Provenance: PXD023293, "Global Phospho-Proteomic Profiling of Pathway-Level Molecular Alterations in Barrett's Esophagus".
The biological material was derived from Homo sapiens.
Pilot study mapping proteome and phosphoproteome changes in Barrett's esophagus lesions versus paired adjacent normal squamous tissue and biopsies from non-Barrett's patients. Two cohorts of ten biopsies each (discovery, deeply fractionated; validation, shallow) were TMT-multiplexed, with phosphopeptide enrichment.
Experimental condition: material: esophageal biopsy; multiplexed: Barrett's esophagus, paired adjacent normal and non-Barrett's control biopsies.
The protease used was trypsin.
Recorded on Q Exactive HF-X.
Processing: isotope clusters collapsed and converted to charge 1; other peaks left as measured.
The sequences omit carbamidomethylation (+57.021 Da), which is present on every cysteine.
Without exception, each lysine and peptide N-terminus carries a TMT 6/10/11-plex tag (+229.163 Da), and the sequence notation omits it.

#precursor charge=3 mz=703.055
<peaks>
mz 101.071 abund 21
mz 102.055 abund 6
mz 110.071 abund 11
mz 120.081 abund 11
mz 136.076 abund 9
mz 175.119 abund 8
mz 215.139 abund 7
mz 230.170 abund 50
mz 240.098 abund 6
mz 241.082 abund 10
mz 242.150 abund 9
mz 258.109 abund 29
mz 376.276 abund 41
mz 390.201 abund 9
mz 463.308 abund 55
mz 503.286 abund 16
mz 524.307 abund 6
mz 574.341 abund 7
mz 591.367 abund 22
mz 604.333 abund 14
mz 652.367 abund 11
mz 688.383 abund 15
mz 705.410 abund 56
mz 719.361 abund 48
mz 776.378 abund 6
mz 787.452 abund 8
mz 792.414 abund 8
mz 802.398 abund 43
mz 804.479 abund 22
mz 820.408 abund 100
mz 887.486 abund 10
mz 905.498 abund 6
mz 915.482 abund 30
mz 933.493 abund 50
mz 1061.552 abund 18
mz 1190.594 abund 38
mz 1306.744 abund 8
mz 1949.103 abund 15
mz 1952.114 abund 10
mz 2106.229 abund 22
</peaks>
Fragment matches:
m/z 376.276: y1 +K
m/z 463.308: y2 +S
m/z 591.367: y3 +Q
m/z 705.410: y4 +N
m/z 804.479: y5 +V
m/z 390.201: b1 +C
m/z 503.286: b2 +I
m/z 604.333: b3 +T
m/z 719.361: b4 +D
m/z 820.408: b5 +T
m/z 933.493: b6 +L
m/z 1061.552: b7 +Q
m/z 1190.594: b8 +E
m/z 574.341: y3-NH3
m/z 688.383: y4-NH3
m/z 787.452: y5-NH3
m/z 802.398: b5-H2O
m/z 915.482: b6-H2O
m/z 792.414: a5
m/z 905.498: a6
m/z 215.139: IT internal
m/z 240.098: QE-H2O internal
m/z 242.150: LQ internal
m/z 258.109: QE internal
m/z 101.071: imm Q
m/z 102.055: imm E
m/z 230.170: whole tag
Sequence: CITDTLQELVNQSK
How sure: 99%
Formula: C84[13C]8H157N21[15N]2O30S | Matched intensity: 84% | Bonds covered: 13 of 13 | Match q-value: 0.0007 | Source protein: Nuclear pore complex protein Nup155 (NUP155, O75694) | Location: 974-987 | Neutral mass: 2106.143 Da